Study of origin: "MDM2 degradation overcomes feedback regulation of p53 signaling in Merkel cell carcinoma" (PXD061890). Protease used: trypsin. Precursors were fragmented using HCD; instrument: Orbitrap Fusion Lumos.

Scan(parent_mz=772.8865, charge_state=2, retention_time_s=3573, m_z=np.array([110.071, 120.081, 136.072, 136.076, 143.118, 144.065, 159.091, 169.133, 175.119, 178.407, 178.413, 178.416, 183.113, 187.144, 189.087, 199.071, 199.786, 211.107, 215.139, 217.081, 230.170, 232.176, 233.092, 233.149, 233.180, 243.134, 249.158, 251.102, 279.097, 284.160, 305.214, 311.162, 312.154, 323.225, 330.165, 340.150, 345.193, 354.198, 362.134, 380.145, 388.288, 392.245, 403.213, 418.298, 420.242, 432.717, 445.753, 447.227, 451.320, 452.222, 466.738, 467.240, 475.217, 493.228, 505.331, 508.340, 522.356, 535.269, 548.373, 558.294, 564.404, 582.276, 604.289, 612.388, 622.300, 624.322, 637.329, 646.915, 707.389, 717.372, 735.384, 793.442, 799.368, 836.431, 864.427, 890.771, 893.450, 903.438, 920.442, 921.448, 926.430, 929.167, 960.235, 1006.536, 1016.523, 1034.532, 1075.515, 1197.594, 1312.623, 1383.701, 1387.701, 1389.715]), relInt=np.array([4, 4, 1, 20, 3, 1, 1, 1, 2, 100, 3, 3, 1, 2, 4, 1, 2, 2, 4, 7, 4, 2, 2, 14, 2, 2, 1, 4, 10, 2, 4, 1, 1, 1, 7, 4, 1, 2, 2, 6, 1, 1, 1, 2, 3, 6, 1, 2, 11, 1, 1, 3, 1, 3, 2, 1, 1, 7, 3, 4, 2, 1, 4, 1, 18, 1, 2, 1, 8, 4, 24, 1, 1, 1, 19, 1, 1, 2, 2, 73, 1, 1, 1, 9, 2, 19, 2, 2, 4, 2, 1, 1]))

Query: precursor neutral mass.
Subtract 1.00728 from the m/z and multiply the result by 2: 1543.758 Da.

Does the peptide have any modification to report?
Yes: a TMTpro tag on the N-terminus.

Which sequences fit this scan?
(tmtpro)-DDSIEGIYDTL
Reliability: confident

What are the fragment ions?
136.076 imm Y
189.087 int DT-CO
199.071 int DT-H2O
215.139 y2-H2O
217.081 int DT
233.149 y2
243.134 int IE
251.102 int YD-CO
279.097 int YD
305.214 cleaved tag
330.165 y3-H2O
362.134 int YDT-H2O
380.145 int YDT
392.245 a1
420.242 b1
493.228 y4-H2O
535.269 b2
604.289 b3-H2O
622.300 b3
624.322 y5
707.389 a4
717.372 b4-H2O
735.384 b4
836.431 a5
864.427 b5
893.450 a6
903.438 b6-H2O
921.448 b6
1006.536 a7
1016.523 b7-H2O
1034.532 b7
1197.594 b8
1312.623 b9

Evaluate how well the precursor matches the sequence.
Using the theoretical m/z of 772.8862, one obtains an error of +0.4 ppm.

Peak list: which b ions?
b1, b2, b3, b4, b5, b6, b7, b8 and b9.